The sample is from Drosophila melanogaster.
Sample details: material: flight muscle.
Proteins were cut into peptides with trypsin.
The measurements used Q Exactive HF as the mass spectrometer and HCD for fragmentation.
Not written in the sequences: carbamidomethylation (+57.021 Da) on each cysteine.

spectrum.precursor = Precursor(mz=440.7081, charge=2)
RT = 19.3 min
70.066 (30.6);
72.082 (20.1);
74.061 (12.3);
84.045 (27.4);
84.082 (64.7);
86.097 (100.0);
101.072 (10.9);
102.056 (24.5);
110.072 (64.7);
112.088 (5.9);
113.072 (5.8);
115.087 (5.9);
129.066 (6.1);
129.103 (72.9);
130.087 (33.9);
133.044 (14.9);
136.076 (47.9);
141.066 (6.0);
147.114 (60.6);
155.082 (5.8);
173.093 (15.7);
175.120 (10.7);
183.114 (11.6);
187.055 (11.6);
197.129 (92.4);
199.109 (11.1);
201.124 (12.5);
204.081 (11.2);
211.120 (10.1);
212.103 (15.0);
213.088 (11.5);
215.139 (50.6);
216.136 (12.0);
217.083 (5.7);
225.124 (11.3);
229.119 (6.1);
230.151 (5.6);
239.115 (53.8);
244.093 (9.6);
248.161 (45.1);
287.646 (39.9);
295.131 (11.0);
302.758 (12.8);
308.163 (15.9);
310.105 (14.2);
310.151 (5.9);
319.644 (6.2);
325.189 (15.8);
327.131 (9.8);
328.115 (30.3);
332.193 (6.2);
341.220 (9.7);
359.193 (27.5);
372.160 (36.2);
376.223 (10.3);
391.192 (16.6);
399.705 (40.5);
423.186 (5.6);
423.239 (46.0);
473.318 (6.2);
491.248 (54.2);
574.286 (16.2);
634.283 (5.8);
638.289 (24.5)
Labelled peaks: 86.097 is immonium L/I, 129.103 is y1-H2O, 84.082 is immonium K-NH3, 147.114 is y1, 491.248 is y4, 215.139 is a2, 248.161 is y2, 287.646 is y5-CH4SO^2, 372.160 is b3-H2O, 130.087 is y1-NH3, 359.193 is y3-NH3, 84.045 is immonium E-H2O, 102.056 is a1, 638.289 is y5, 574.286 is y5-CH4SO, 74.061 is immonium T, 225.124 is b2-H2O, 101.072 is immonium Q, 376.223 is y3, 319.644 is y5^2, 230.151 is y2-H2O
Proposed peptide: ELM[Oxidation]DQTK
Reliability: good
Runners-up: EIM[Oxidation]DQTK, speculative
Leucine and isoleucine cannot be told apart here.
PTMs: oxidation on M3
Calculated monoisotopic mass: 879.4008 Da
Bonds covered: 5 of 6
Precursor neutral mass: 879.402 Da
Order not fixed by the main ion series: E1-L2